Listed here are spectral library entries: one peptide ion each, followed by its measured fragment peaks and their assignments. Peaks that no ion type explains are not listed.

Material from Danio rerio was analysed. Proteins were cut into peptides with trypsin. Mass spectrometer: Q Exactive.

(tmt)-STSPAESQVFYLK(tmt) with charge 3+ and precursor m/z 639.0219
> 102.055:157 (imm(E))
> 120.081:331 (imm(F))
> 136.076:194 (imm(Y))
> 230.170:555 (intact tag)
> 376.276:999 (y1)
> 489.361:576 (y2)
> 505.283:631 (b3)
> 652.426:193 (y3)
> 673.374:747 (b5)
> 799.490:318 (y4)
> 802.414:190 (b6)
ID confidence: confident, 99%

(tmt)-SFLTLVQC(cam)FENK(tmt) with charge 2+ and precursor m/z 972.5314
> 230.170:999 (intact tag)
> 317.203:193 (b1)
> 376.275:177 (y1)
> 464.272:862 (b2)
> 490.320:521 (y2)
> 577.357:568 (b3)
> 678.405:599 (b4)
> 773.476:188 (b5-H2O)
> 791.485:533 (b5)
> 926.467:209 (y5)
> 1054.524:213 (y6)
ID confidence: confident, 99%

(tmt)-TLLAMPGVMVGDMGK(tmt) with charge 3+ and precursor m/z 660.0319
> 104.053:283 (imm(M))
> 155.082:423 (PG internal)
> 230.170:567 (intact tag)
> 254.150:156 (PGV internal)
> 331.217:60 (b1)
> 376.277:260 (y1)
> 433.297:488 (y2)
> 444.303:214 (b2)
> 557.387:466 (b3)
> 564.338:357 (y3)
> 628.424:999 (b4)
> 679.365:95 (y4)
> 736.386:522 (y5)
> 759.464:948 (b5)
> 835.451:87 (y6)
> 913.536:448 (b7)
> 1012.597:76 (b8)
ID confidence: confident, 99%